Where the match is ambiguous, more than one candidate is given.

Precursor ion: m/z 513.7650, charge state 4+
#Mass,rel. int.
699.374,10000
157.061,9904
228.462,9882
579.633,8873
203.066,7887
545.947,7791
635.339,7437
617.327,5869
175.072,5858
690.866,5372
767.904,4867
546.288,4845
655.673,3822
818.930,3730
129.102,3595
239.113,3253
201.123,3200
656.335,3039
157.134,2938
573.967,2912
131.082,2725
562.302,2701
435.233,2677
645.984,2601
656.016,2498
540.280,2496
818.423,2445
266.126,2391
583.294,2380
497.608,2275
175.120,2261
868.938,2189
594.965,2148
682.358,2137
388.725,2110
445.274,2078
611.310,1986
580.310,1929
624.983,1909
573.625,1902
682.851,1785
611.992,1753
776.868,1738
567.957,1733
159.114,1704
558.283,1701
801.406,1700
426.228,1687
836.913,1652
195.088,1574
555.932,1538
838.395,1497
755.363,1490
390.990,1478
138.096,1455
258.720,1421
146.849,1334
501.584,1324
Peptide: SDLTTHQQDHLGKRPYR
Confidence in the match: secure
Close rivals: nothing close
Formula: C87H138N30O28; Calculated monoisotopic mass: 2051.0297 Da; Intensity explained: 48%; Backbone bonds with an ion: 11 of 16; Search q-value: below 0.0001; Source protein: Zinc finger protein 691 (ZNF691, Q5VV52); Location: 184-200; Protein's organism: Homo sapiens; Residues the ladder does not order: Q8-H10, G12-R14, P15-Y16
Assigned peaks:
- a2, 175.072
- y1, 175.120
- b2, 203.066
- internal TH, 239.113
- y6++, 388.725
- y3, 435.233
- y7++, 445.274
- y13+++, 545.947
- y9-H2O++, 562.302
- y14+++, 579.633
- y15+++, 617.327
- y10++, 635.339
- y16+++, 655.673
- y11-NH3++, 690.866
- y11++, 699.374
- y12++, 767.904
- y13++, 818.423
- y13++ isotope, 818.930
- y14++, 868.938

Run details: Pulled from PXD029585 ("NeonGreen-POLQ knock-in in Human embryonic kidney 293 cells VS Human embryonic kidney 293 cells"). The biological source of the sample is Homo sapiens. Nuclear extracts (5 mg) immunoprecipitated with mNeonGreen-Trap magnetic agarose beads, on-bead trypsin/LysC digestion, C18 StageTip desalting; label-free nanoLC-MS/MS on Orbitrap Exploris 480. Sample details: strain: HEK-293T; material: nuclear extract; extract: mNeonGreen-Trap immunoprecipitation. Cleavage enzyme: trypsin. The measurements used Orbitrap Exploris 480 as the mass spectrometer and HCD for fragmentation.